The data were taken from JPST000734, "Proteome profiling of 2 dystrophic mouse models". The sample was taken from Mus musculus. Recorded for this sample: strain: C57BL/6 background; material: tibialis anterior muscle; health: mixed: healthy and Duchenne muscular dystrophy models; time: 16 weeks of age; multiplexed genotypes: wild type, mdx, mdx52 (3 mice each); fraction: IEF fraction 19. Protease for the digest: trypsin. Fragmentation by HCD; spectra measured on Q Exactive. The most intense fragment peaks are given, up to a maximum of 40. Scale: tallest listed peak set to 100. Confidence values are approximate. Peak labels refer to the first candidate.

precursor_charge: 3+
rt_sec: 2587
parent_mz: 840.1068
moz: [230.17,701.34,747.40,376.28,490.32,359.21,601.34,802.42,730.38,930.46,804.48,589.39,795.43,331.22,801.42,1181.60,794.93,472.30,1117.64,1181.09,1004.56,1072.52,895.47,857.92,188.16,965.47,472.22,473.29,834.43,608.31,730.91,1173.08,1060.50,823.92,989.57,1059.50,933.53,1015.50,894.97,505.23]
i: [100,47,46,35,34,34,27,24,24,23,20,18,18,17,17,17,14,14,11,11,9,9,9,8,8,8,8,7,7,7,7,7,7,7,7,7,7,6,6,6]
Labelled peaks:
y(1): 376.28
y(2): 490.32
y(3): 589.39
y(5): 804.48
y(6): 933.53
y(7): 1004.56
y(8): 1117.64
y(12)++: 794.93
y(14)++: 894.97
b(1): 359.21
b(2): 472.30
b(3): 601.34
b(4): 730.38
b(5): 801.42
b(6): 930.46
b(7): 1059.50
b(8)++: 608.31
b(10)++: 701.34
b(13)++: 857.92
b(15)++: 965.47
y(2)-NH3: 473.29
y(16)-NH3++: 1015.50
a(1): 331.22
parent-NH3+++: 834.43
int ERAD: 472.22
whole tag: 230.17
y(12)++ iso1: 795.43
y(14)++ iso1: 895.47
b(7) iso1: 1060.50
Potential peptides:
1. [TMT6plex]-ELEEAEERADIAESQVNK[TMT6plex], 99%
Mods: a TMT 6/10/11-plex tag on the N-terminus and a TMT 6/10/11-plex tag on K18; Theoretical neutral mass: 2517.2964 Da; Mass error: +0.9 ppm; Matched intensity: 79%; Bond coverage: 15 of 17; Observed mass: 2517.299 Da; Termini: one end was not made by the enzyme; Order taken from the database: A9-D10, S14-Q15